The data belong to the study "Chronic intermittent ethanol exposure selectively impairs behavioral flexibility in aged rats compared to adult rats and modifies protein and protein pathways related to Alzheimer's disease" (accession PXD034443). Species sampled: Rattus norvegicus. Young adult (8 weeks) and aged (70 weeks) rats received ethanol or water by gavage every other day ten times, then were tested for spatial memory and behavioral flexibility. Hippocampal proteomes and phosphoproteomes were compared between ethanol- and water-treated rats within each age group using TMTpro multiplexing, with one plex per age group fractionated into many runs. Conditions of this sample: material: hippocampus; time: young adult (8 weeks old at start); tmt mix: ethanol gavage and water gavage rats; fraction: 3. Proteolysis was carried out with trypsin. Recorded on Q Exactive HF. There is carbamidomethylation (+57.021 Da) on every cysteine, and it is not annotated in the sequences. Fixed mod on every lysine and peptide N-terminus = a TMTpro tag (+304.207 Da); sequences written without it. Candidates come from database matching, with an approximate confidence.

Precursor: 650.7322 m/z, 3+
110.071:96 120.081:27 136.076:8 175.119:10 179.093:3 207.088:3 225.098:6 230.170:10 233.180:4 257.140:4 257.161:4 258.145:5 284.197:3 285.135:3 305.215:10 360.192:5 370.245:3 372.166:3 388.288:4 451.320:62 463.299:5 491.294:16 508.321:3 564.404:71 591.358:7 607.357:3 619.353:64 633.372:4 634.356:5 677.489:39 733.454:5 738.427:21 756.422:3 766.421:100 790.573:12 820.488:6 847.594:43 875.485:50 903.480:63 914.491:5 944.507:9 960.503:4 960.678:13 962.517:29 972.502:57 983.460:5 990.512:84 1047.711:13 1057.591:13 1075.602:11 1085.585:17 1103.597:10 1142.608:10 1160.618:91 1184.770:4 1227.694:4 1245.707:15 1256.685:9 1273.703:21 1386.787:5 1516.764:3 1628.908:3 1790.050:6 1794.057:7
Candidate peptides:
#1 WQFHSIGLILK, 0.99
Monoisotopic mass: 1949.1748 Da | Bonds covered: 10 of 10
Peak identities:
110.071 96 Imm-H
120.081 27 Imm-F
136.076 8 unassigned
175.119 10 unassigned
179.093 3 unassigned
207.088 3 HS-H2O internal
225.098 6 HS internal
230.170 10 unassigned
233.180 4 unassigned
257.140 4 FH-CO internal
257.161 4 unassigned
258.145 5 SIG internal
284.197 3 IGL internal
285.135 3 FH internal
305.215 10 tag ion
360.192 5 unassigned
370.245 3 unassigned
372.166 3 FHS internal
388.288 4 unassigned
451.320 62 y1
463.299 5 a1
491.294 16 b1
508.321 3 unassigned
564.404 71 y2
591.358 7 a2
607.357 3 unassigned
619.353 64 b2
633.372 4 unassigned
634.356 5 unassigned
677.489 39 y3
733.454 5 unassigned
738.427 21 a3
756.422 3 unassigned
766.421 100 b3
790.573 12 y4
820.488 6 unassigned
847.594 43 y5
875.485 50 a4
903.480 63 b4
914.491 5 unassigned
944.507 9 unassigned
960.503 4 unassigned
960.678 13 y6
962.517 29 a5
972.502 57 b5-H2O
983.460 5 unassigned
990.512 84 b5
1047.711 13 y7
1057.591 13 unassigned
1075.602 11 a6
1085.585 17 b6-H2O
1103.597 10 b6
1142.608 10 b7-H2O
1160.618 91 b7
1184.770 4 y8
1227.694 4 unassigned
1245.707 15 a8
1256.685 9 b8-NH3
1273.703 21 b8
1386.787 5 b9
1516.764 3 unassigned
1628.908 3 unassigned
1790.050 6 unassigned
1794.057 7 unassigned